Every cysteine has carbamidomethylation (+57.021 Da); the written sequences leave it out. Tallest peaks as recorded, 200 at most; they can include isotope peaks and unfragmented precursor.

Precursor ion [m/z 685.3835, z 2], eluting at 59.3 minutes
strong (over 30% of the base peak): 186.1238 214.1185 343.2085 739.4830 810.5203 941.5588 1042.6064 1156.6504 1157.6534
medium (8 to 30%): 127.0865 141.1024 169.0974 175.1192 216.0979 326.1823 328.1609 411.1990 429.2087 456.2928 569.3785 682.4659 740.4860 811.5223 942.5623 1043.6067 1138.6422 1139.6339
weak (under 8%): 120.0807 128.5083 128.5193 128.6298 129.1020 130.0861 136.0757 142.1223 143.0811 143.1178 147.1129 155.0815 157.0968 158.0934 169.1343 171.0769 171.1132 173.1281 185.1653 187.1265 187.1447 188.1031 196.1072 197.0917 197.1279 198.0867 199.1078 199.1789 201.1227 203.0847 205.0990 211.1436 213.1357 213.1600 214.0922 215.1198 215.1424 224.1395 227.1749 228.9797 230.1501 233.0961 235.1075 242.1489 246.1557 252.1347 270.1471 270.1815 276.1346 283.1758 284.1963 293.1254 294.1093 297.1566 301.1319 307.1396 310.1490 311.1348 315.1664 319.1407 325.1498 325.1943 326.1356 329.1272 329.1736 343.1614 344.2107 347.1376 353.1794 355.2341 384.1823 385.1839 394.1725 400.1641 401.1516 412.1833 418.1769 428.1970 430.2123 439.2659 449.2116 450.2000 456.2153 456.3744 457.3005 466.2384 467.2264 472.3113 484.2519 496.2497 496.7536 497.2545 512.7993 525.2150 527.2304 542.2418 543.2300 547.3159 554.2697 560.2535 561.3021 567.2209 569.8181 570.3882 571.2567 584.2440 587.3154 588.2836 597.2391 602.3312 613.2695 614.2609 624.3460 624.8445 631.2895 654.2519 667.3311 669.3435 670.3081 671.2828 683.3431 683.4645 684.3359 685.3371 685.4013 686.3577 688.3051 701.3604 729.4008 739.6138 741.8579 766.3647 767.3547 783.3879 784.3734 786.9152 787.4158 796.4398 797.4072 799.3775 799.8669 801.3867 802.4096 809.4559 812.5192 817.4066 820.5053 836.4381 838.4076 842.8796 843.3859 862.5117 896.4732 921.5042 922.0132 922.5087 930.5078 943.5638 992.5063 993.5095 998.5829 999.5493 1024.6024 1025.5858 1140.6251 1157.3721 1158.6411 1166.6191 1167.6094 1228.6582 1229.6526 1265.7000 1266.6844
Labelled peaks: 141.1024 = internal PA-CO; 143.1178 = internal GL-CO; 158.0934 = y1-NH3; 169.0974 = internal PA; 171.1132 = internal GL; 175.1192 = y1; 186.1238 = a2; 187.1265 = a2 13C; 188.1031 = internal NT-CO; 196.1072 = b2-H2O; 197.0917 = b2-NH3; 198.0867 = internal NT-H2O; 199.1789 = internal LL-CO; 203.0847 = internal MA; 205.0990 = internal TM-CO; 211.1436 = internal LP; 214.1185 = b2; 215.1198 = b2 13C; 216.0979 = internal NT; 227.1749 = internal LL; 233.0961 = internal TM; 242.1489 = internal AGL; 246.1557 = y2; 284.1963 = internal GLL; 297.1566 = internal VNT-H2O; 310.1490 = b3-H2O; 311.1348 = b3-NH3; 315.1664 = internal VNT; 326.1823 = y3-NH3; 328.1609 = b3; 329.1272 = internal NTM-H2O; 343.2085 = y3; 344.2107 = y3 13C; 347.1376 = internal NTM; 355.2341 = internal AGLL; 411.1990 = b4-H2O; 412.1833 = b4-NH3; 418.1769 = internal NTMA; 429.2087 = b4; 430.2123 = b4 13C; 439.2659 = y4-NH3; 456.2928 = y4; 457.3005 = y4 13C; 512.7993 = y10-H2O++; 542.2418 = b5-H2O; 560.2535 = b5; 569.3785 = y5; 569.8181 = y11-H2O++; 614.2609 = b6-NH3; 631.2895 = b6; 671.2828 = b7-NH3; 682.4659 = y6; 683.4645 = y6 13C; 688.3051 = b7; 739.4830 = y7; 740.4860 = y7 13C; 783.3879 = b8-H2O; 801.3867 = b8; 810.5203 = y8; 811.5223 = y8 13C; 812.5192 = y8 13C2; 896.4732 = b9-H2O; 941.5588 = y9; 942.5623 = y9 13C; 943.5638 = y9 13C2; 1024.6024 = y10-H2O; 1025.5858 = y10-NH3; 1042.6064 = y10; 1043.6067 = y10 13C; 1138.6422 = y11-H2O; 1139.6339 = y11-NH3; 1156.6504 = y11; 1157.6534 = y11 13C
Proposed peptide: NVNTMAGLLLPAR, probability 0.99
Mods: none | Elemental formula: C59H104N18O17S | Calculated mass: 1368.7548 Da | Measured neutral mass: 1368.752 Da | Order taken from the database: N1-V2

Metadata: The sample: organism: Metallosphaera javensis; material: whole cells; treatment: none (host monoculture). The digestion used trypsin. Instrument = Orbitrap Exploris 480; fragmentation = HCD.